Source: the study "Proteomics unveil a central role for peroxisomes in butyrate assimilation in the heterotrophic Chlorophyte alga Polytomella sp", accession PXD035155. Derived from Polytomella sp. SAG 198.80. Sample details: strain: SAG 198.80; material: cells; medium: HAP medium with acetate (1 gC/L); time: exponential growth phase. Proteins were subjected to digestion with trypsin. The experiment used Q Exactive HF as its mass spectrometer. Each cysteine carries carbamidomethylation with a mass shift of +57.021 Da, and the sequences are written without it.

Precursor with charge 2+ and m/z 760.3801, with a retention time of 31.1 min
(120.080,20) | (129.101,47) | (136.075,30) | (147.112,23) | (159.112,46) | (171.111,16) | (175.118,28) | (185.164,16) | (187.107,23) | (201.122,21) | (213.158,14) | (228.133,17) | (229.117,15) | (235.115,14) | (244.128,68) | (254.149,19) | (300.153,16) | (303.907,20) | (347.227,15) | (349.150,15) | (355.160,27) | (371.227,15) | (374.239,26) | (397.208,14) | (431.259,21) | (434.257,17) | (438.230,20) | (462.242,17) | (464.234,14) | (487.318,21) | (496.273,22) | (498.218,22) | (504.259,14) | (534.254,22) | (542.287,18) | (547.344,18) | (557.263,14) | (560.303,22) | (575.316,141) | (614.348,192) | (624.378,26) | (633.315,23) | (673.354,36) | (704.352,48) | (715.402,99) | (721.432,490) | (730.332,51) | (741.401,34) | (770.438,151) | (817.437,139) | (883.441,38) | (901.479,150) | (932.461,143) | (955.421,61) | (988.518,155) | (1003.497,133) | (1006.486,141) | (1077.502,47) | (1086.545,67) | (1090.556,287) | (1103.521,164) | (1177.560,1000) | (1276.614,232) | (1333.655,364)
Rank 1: SVGVSSADLEALESR [0.99]
PTMs: none | Formula: C62H106N18O26 | Calculated mass: 1518.7526 Da | Mass error: -4.5 ppm | Cleavages seen: 9 of 14 | Source protein: Uncharacterized protein (PPAR00522_LOCUS18327, A0A7S0VGK1) | Location: 43-57 | Residues whose order the peaks leave open: S1-V2, A11-S14
Fragment matches:
- y11, 1177.560
- y13, 1333.655
- y8, 932.461
- y5, 575.316
- y7, 817.437
- y9, 1003.497
- b3, 244.128
- y6, 704.352
- a2, 159.112
- y1, 175.118
- b2, 187.107
- internal DL-28, 201.122
- internal ADL, 300.153
- internal DL, 229.117
Further peaks fit a co-eluting peptide: ASIYNAMPLEGVQK (2+), giving y1 147.112, y3 374.239, y4 431.259, y5 560.303, y7 770.438, y8 901.479